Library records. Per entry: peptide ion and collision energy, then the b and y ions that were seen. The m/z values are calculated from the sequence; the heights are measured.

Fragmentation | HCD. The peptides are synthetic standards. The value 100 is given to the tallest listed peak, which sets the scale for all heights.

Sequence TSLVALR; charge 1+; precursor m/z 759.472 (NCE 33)
175.119 ... 100 y1+
189.087 ... 6 b2+
288.203 ... 12 y2+
302.171 ... 47 b3+
359.240 ... 9 y3+
401.239 ... 35 b4+
458.309 ... 6 y4+
472.277 ... 28 b5+

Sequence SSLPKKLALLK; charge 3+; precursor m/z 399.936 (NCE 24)
147.113 ... 8 y1+
175.071 ... 15 b2+
260.197 ... 4 y2+
279.205 ... 3 y5++
288.155 ... 1 b3+
343.252 ... 2 y6++
373.281 ... 4 y3+
377.745 ... 3 b7++
407.300 ... 5 y7++
444.318 ... 13 y4+
455.826 ... 100 y8++
512.368 ... 54 y9++
526.347 ... 1 b10++
555.884 ... 33 y10++
557.402 ... 7 y5+
641.398 ... 4 b6+
685.497 ... 8 y6+
813.592 ... 3 y7+
910.645 ... 3 y8+

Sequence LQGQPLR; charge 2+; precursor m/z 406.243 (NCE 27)
175.119 ... 5 y1+
242.150 ... 19 b2+
288.203 ... 2 y2+
299.171 ... 3 b3+
349.701 ... 3 y6++
385.256 ... 23 y3+
513.314 ... 3 y4+
570.336 ... 100 y5+
698.394 ... 12 y6+

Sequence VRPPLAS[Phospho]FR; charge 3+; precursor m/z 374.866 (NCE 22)
175.119 ... 9 y1+
177.118 ... 1 b3++
225.645 ... 26 b4++
256.177 ... 17 b2+
280.615 ... 9 y4++
282.187 ... 5 b5++
317.705 ... 4 b6++
322.187 ... 13 y2+
353.230 ... 100 b3+
434.210 ... 16 y7++
450.282 ... 2 b4+
489.186 ... 14 y3+
512.260 ... 8 y8++
560.223 ... 19 y4+
563.366 ... 32 b5+
673.307 ... 5 y5+
770.360 ... 1 y6+

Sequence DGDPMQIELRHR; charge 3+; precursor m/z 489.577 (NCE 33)
173.056 ... 19 b2+
175.119 ... 12 y1+
288.083 ... 11 b3+
291.185 ... 7 y4++
312.178 ... 3 y2+
355.706 ... 2 y5++
412.248 ... 6 y6++
468.279 ... 2 y3+
476.278 ... 22 y7++
541.798 ... 34 y8++
590.324 ... 100 y9++
647.838 ... 5 y10++
676.349 ... 2 y11++

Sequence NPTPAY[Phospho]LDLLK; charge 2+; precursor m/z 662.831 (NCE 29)
147.113 ... 11 y1+
212.103 ... 34 b2+
260.197 ... 4 y2+
313.151 ... 15 b3+
373.281 ... 7 y3+
488.308 ... 2 y4+
506.759 ... 42 y8++
557.283 ... 12 y9++
601.392 ... 7 y5+
605.810 ... 11 y10++
844.422 ... 4 y6+
915.459 ... 9 y7+
1012.511 ... 100 y8+
1113.559 ... 9 y9+

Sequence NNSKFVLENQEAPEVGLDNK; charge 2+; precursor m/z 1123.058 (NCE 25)
229.093 ... 9 b2+
261.156 ... 46 y2+
316.125 ... 8 b3+
376.183 ... 16 y3+
444.220 ... 11 b4+
489.267 ... 4 y4+
546.288 ... 55 y5+
591.289 ... 20 b5+
645.357 ... 22 y6+
690.357 ... 38 b6+
774.399 ... 4 y7+
803.441 ... 24 b7+
871.452 ... 100 y8+
932.484 ... 24 b8+
942.489 ... 34 y9+
965.499 ... 7 y17++
992.984 ... 4 b18++
1009.015 ... 12 y18++
1046.526 ... 7 b9+
1050.006 ... 4 b19++
1071.532 ... 20 y10+
1174.585 ... 11 b10+
1199.590 ... 9 y11+
1303.628 ... 20 b11+
1313.633 ... 24 y12+
1374.665 ... 61 b12+
1442.676 ... 27 y13+
1555.760 ... 32 y14+
1600.760 ... 11 b14+
1654.828 ... 12 y15+
1699.829 ... 18 b15+
1801.897 ... 15 y16+
1869.934 ... 5 b17+
1984.961 ... 15 b18+

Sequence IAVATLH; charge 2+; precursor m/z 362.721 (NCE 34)
156.077 ... 100 y1+
185.128 ... 24 b2+
269.161 ... 27 y2+
284.197 ... 1 b3+
370.208 ... 13 y3+
441.246 ... 19 y4+
456.282 ... 1 b5+
540.314 ... 12 y5+
611.351 ... 12 y6+

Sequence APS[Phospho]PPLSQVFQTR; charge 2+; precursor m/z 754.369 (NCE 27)
169.097 ... 6 b2+
175.119 ... 5 y1+
276.167 ... 5 y2+
336.096 ... 15 b3+
404.225 ... 6 y3+
489.772 ... 1 y8++
538.298 ... 8 y9++
551.294 ... 11 y4+
586.825 ... 100 y10++
650.362 ... 9 y5+
718.850 ... 9 y12++
778.421 ... 9 y6+
865.453 ... 20 y7+
957.444 ... 2 b9+
978.537 ... 16 y8+
1075.589 ... 21 y9+
1104.513 ... 1 b10+
1172.642 ... 23 y10+
1339.641 ... 3 y11+